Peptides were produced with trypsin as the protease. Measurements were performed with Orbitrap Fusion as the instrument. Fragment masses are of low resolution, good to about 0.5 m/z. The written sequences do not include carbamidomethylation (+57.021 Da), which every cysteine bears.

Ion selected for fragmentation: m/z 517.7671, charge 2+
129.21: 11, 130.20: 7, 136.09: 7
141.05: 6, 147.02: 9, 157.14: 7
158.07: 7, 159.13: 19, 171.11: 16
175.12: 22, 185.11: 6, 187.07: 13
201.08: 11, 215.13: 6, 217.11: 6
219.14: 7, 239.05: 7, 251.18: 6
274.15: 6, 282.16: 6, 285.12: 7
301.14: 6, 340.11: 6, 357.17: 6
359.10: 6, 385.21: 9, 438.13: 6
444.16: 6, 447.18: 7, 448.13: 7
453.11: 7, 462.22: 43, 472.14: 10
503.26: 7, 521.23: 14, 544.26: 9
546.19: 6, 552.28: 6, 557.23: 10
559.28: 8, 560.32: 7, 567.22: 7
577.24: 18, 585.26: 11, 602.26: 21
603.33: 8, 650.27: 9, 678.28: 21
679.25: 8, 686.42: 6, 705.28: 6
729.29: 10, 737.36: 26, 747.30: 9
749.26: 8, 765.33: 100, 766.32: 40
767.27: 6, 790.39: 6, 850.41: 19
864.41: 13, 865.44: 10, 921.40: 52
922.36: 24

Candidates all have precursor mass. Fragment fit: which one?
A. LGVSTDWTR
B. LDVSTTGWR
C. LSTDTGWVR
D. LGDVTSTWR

Candidate A.

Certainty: 0.99
Explained peaks:
- 157.14: y1-H2O
- 158.07: y1-NH3
- 159.13: W immonium
- 171.11: b2
- 175.12: y1
- 357.17: b4
- 444.16: y3-H2O
- 462.22: y3
- 559.28: y4-H2O
- 577.24: y4
- 678.28: y5
- 679.25: y5 isotope
- 747.30: y6-H2O
- 765.33: y6
- 766.32: y6 isotope
- 864.41: y7
- 921.40: y8
- 922.36: y8 isotope